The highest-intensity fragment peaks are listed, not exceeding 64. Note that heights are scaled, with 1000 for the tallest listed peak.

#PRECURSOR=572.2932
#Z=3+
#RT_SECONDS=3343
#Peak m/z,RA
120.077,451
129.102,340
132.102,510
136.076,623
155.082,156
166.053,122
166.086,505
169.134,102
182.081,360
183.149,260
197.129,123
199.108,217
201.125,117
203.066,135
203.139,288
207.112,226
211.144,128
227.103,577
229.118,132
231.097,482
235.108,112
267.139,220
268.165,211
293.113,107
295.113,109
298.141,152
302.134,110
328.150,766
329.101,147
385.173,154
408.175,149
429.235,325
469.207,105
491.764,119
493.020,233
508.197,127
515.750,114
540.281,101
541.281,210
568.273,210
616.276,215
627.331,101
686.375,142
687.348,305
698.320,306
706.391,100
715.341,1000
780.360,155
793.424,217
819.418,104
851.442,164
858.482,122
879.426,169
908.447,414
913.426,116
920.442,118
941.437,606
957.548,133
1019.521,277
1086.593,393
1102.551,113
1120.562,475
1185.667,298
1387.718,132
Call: SDVEVYRAVTPLGPPD (near certain, 99%)
Modified residues: none
Chemical formula: C76H119N19O26
Monoisotopic mass: 1713.8574 Da
Cleavages seen: 8 of 15
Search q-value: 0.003
Protein: HLA class II histocompatibility antigen, DQ beta 1 chain (HLA-DQB1, P01920)
Position in protein: 74-89
Organism: Homo sapiens
Neutral mass: 1713.858 Da
Residues whose order the peaks leave open: S1-D2, E4-A8, P11-L12, P15-D16
Assigned peaks: 328.150 (y3), 136.076 (Y immonium), 231.097 (y2), 1120.562 (b10), 1019.521 (b9), 268.165 (internal PLG), 385.173 (y4), 203.066 (b2), 1387.718 (b13), 920.442 (b8), 1102.551 (b10-H2O), 302.134 (b3)

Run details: This sample is of Homo sapiens origin. Note that the peptides were measured with no protease digestion. Acquisition instrument: Q Exactive.